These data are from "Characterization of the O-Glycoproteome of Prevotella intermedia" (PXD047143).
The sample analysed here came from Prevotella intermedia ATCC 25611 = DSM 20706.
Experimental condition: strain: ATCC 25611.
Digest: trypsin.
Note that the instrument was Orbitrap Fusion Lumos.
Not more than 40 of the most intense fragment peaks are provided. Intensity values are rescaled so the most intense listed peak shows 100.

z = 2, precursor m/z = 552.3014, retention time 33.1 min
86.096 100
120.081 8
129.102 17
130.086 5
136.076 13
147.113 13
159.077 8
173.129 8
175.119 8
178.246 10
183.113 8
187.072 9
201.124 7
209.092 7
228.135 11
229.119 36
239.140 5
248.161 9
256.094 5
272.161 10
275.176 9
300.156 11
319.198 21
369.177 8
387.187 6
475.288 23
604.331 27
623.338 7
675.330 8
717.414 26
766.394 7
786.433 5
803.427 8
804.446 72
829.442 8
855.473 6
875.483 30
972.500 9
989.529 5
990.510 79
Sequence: LN(deam)ASLEGVATK
Match probability: 98%
Runners-up: none
PTMs: deamidation on N2 | Elemental formula: C47H82N12O18 | Error: +1.1 ppm | Explained intensity: 81% | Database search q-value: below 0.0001 | Order taken from the database: G7-V8
Identified fragments:
  86.096 Imm-L/I
  129.102 y(1)-H2O
  130.086 y(1)-NH3
  147.113 y(1)
  159.077 int AS
  187.072 int N(deam)A
  201.124 a(2)
  228.135 int GVA
  229.119 b(2)
  248.161 y(2)
  272.161 a(3)
  300.156 b(3)
  319.198 y(3)
  369.177 b(4)-H2O
  387.187 b(4)
  475.288 y(5)
  604.331 y(6)
  717.414 y(7)
  786.433 y(8)-H2O
  804.446 y(8)
  875.483 y(9)
  972.500 y(10)-H2O
  990.510 y(10)